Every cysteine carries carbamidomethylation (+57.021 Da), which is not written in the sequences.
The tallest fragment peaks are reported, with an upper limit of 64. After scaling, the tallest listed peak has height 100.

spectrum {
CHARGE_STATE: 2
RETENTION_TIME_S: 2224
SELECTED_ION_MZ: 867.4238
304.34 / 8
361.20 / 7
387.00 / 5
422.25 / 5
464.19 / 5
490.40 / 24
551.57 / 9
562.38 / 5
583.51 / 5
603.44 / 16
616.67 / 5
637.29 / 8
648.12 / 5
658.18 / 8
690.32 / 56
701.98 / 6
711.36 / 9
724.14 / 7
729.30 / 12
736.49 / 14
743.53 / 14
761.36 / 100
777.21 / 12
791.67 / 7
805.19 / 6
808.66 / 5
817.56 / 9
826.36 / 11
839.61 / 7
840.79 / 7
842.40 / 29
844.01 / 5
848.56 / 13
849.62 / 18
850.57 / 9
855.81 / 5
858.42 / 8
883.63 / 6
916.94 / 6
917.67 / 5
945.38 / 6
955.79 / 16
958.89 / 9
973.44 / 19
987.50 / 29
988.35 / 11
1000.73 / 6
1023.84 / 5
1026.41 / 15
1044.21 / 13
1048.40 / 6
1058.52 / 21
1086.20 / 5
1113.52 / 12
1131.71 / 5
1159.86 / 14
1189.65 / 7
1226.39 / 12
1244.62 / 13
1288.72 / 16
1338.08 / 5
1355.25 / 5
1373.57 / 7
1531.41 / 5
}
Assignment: VCGEETALIASLEGER
Reliability: almost certain
Elemental formula: C71H120N20O28S
Share of listed intensity explained: 55%
Bond coverage: 9 of 15
Order not fixed by the main ion series: V1-E4, E5-T6, E15-R16
Labelled peaks:
761.36,y7
690.32,y6
987.50,y9
842.40,b8-H2O
490.40,y4
1058.52,y10
973.44,b9
1288.72,y12
603.44,y5
1026.41,b10-H2O
1244.62,b12
1113.52,b11-H2O
729.30,b7-H2O
988.35,y9 iso1
658.18,b6-H2O
304.34,y2
858.42,precursor-H2O^2
361.20,y3
1373.57,b13
945.38,a9

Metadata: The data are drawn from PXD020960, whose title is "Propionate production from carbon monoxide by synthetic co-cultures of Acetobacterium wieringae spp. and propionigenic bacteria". Species listed for the study: Acetobacterium wieringae and Anaerotignum neopropionicum DSM 3847. Sample details: strain: Acetobacterium wieringae strain JM + Anaerotignum neopropionicum DSM 3847; material: cell pellet; treatment: carbon monoxide with 20 mM acetate; medium: basal medium with 1 mM formate, 0.1 g/L yeast extract, 20 mM acetate, CO/N2/CO2 (50:30:20) headspace; time: day 4; extract: SDS lysate, in-gel trypsin digest; fraction: gel slice 2. The peptides result from digestion with trypsin. Mass spectrometer LTQ Orbitrap, fragmentation CID. Fragment tolerance: 0.5 m/z.